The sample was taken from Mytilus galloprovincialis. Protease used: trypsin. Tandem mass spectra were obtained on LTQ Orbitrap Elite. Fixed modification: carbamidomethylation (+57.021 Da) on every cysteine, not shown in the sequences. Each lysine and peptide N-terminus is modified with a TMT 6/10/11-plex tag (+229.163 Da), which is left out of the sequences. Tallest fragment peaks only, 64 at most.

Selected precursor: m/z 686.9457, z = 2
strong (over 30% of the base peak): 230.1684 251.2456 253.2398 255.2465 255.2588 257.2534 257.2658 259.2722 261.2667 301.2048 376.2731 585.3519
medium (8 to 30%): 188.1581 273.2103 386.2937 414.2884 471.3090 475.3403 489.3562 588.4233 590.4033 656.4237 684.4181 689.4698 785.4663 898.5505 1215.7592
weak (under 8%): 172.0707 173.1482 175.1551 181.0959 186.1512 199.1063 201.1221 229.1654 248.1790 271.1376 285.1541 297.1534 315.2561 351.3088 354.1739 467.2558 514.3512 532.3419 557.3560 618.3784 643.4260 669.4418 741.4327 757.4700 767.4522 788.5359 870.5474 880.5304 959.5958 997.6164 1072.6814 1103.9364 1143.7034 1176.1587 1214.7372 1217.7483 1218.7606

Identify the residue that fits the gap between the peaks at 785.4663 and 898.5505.
The gap amounts to 113.0842; the matching residue is leucine or isoleucine (L/I) at residue mass 113.0841.

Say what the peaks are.
m/z 230.1684: tag ion
m/z 271.1376: int(GNV)
m/z 273.2103: a1
m/z 285.1541: int(LGN)
m/z 301.2048: b1
m/z 376.2731: y1
m/z 386.2937: a2
m/z 414.2884: b2
m/z 471.3090: b3
m/z 475.3403: y2
m/z 557.3560: a4
m/z 585.3519: b4
m/z 588.4233: y3
m/z 656.4237: a5
m/z 684.4181: b5
m/z 689.4698: y4
m/z 757.4700: a6
m/z 767.4522: b6-18
m/z 785.4663: b6
m/z 788.5359: y5
m/z 880.5304: b7-18
m/z 898.5505: b7
m/z 959.5958: y7
m/z 997.6164: b8
m/z 1072.6814: y8

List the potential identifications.
ALGNVTIVK (confident)